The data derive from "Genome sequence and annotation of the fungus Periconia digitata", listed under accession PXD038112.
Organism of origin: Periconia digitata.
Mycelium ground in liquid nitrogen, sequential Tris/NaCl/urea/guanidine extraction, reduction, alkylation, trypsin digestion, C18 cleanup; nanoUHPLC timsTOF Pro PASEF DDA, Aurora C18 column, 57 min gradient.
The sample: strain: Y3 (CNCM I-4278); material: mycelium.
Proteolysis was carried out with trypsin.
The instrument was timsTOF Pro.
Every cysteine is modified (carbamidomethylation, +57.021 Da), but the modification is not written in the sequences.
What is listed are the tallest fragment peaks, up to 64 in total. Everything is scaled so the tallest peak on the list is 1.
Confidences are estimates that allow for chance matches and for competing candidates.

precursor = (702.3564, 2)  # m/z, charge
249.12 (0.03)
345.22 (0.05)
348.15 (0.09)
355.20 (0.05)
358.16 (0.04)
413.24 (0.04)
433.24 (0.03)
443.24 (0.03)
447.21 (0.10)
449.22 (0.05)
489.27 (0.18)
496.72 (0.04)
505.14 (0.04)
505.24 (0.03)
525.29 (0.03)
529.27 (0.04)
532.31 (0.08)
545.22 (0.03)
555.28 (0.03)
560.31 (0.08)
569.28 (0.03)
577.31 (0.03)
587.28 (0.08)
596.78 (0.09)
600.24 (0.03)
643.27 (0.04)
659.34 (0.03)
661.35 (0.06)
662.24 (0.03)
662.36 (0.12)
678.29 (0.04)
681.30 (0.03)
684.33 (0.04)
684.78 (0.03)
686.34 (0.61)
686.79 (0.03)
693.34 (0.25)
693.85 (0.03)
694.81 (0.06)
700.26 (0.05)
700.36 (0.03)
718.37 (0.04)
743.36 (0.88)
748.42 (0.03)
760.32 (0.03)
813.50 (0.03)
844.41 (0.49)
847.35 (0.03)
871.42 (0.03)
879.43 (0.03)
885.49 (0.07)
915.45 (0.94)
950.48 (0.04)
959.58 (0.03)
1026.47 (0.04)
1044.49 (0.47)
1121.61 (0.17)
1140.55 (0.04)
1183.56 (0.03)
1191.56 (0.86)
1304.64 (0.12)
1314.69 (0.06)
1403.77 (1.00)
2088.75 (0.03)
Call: VIFEATGPEDAVR - 99%
Elemental formula: C62H98N16O21; Error: -7.8 ppm; Matched intensity: 62%; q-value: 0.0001; Protein: K Homology domain-containing protein (PDIGIT_LOCUS5230, A0A9W4XKT4); Location: 210-222; Measured neutral mass: 1402.698 Da
Ion assignments: y3 (345.22), internal FEA (348.15), y9-H2O 2+ (449.22), b4 (489.27), a5 (532.31), b5 (560.31), y11-H2O 2+ (587.28), b6 (661.35), y6 (686.34), prec-NH3 2+ (693.85), b7-H2O (700.36), b7 (718.37), y7 (743.36), y8 (844.41), y9 (915.45), y10-H2O (1026.47), y10 (1044.49), y11 (1191.56), y12 (1304.64)